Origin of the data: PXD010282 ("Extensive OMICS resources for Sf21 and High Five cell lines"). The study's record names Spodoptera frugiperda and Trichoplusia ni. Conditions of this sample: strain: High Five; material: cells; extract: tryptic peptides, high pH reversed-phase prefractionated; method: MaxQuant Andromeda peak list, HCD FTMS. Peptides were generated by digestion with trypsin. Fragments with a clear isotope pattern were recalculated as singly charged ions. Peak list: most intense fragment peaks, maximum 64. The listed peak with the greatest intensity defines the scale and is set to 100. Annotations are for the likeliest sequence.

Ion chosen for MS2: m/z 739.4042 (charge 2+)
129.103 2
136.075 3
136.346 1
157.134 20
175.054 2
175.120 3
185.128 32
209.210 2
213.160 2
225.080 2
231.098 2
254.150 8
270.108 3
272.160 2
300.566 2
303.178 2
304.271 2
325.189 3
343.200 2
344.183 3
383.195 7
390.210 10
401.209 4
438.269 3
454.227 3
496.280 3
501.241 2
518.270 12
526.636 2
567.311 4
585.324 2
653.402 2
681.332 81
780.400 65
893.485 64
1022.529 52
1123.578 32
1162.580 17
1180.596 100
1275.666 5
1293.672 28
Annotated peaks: 175.120: y1; 303.178: y3; 390.210: y4; 518.270: y5; 681.332: y6; 780.400: y7; 893.485: y8; 1022.529: y9; 1123.578: y10; 1180.596: y11; 1293.672: y12; 185.128: b2; 585.324: b6; 501.241: y5-NH3; 1162.580: y11-H2O; 1275.666: y12-H2O; 438.269: b5-H2O; 567.311: b6-H2O; 157.134: a2; 213.160: int LV; 231.098: int TE; 254.150: int LGT-H2O; 272.160: int LGT; 343.200: int ALGT; 344.183: int TEL; 136.075: imm Y
Peptide candidates:
#1 LALGTELVYQSGAR, probability 99%
Mods: none; Elemental formula: C65H108N18O21; Matched intensity: 93%; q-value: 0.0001; Order not fixed by the main ion series: L1-A2, G12-A13